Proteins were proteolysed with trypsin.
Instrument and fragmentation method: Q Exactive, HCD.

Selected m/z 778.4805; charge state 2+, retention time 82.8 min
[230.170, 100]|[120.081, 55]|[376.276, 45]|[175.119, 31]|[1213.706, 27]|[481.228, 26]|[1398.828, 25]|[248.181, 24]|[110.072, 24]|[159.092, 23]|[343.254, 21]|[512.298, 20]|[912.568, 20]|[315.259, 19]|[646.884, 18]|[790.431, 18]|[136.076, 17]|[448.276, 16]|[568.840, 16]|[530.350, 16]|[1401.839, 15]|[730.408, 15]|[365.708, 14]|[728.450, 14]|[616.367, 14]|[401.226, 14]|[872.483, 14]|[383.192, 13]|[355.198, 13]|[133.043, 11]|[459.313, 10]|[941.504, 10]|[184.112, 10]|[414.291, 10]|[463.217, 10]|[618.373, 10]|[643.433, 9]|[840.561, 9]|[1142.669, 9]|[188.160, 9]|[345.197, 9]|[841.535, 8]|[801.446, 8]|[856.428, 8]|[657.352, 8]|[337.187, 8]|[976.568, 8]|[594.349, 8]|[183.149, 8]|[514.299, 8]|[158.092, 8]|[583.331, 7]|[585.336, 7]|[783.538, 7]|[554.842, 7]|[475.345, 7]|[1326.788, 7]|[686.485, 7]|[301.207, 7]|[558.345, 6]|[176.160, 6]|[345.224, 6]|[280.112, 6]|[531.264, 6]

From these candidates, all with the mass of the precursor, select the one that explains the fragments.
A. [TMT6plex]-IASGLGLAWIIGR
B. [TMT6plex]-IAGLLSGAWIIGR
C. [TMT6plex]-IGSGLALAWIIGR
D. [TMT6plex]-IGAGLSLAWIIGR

A.

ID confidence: secure
Matched peaks: y1-NH3 at 158.092, imm. W at 159.092, y1 at 175.119, whole tag at 230.170, a1 at 315.259, b1 at 343.254, y3 at 345.224, b2 at 414.291, a4 at 530.350, b4 at 558.345, b6 at 728.450, b7 at 841.535, b8 at 912.568, y11 at 1142.669, y12 at 1213.706